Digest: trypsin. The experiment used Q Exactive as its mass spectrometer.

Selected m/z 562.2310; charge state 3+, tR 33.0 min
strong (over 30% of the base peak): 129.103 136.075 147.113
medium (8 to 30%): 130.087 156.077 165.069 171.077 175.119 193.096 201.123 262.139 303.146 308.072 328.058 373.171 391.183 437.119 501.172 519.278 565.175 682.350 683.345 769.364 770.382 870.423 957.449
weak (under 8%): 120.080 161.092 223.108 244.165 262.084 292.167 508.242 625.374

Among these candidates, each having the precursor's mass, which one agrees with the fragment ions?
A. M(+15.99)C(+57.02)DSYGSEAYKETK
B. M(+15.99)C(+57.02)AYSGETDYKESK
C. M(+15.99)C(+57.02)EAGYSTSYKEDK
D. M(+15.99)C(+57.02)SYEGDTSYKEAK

C - M(+15.99)C(+57.02)EAGYSTSYKEDK. Matched b and y fragment ions: 2 for A, 4 for B, 11 for C and 2 for D.

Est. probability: 0.99
Assigned peaks:
y1: 147.113
y2: 262.139
y3: 391.183
y4: 519.278
y5: 682.350
y6: 769.364
y7: 870.423
y8: 957.449
b2: 308.072
b3: 437.119
b5: 565.175
y1-H2O: 129.103
y1-NH3: 130.087
y3-H2O: 373.171
internal YK: 292.167
internal SYKE: 508.242
imm. Y: 136.075